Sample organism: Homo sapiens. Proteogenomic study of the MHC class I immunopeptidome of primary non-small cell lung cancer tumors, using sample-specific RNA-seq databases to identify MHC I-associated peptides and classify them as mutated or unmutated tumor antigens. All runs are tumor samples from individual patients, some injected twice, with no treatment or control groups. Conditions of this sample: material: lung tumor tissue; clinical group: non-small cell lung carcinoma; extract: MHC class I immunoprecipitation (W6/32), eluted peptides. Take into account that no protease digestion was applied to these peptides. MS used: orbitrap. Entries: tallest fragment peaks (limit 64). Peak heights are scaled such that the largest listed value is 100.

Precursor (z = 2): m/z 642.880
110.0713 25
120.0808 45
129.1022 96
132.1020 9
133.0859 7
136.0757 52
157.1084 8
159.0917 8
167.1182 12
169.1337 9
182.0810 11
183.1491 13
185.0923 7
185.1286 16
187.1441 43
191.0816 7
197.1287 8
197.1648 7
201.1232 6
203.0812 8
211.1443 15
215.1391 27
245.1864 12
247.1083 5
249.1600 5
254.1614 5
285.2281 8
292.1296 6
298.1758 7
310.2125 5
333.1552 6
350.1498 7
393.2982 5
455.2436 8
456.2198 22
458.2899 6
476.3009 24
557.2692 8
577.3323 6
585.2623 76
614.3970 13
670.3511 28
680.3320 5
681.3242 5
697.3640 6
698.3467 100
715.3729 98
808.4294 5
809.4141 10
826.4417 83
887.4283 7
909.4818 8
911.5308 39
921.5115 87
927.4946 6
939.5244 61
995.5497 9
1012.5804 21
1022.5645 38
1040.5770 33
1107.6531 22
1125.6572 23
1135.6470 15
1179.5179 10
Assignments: 698.35 -> b6 | 921.51 -> b8-18 | 826.44 -> b7 | 585.26 -> b5 | 939.52 -> b8 | 187.14 -> int LT-28 | 911.53 -> a8 | 1022.56 -> b9-18 | 1040.58 -> b9 | 670.35 -> a6 | 215.14 -> int LT | 456.22 -> b4 | 1012.58 -> a9 | 1135.65 -> b10-18 | 245.19 -> y2 | 809.41 -> b7-17 | 132.10 -> y1 | 557.27 -> a5 | 197.13 -> int LT-18 | 185.09 -> int PS | 577.33 -> b10(2+) | 808.43 -> b7-18 | 680.33 -> b6-18 | 254.16 -> b2 | 681.32 -> b6-17
Proposed peptide: RPSDEIKLTLL, secure, 99%
Formula: C57H101N15O18; Explained intensity: 54%; Measured neutral mass: 1283.745 Da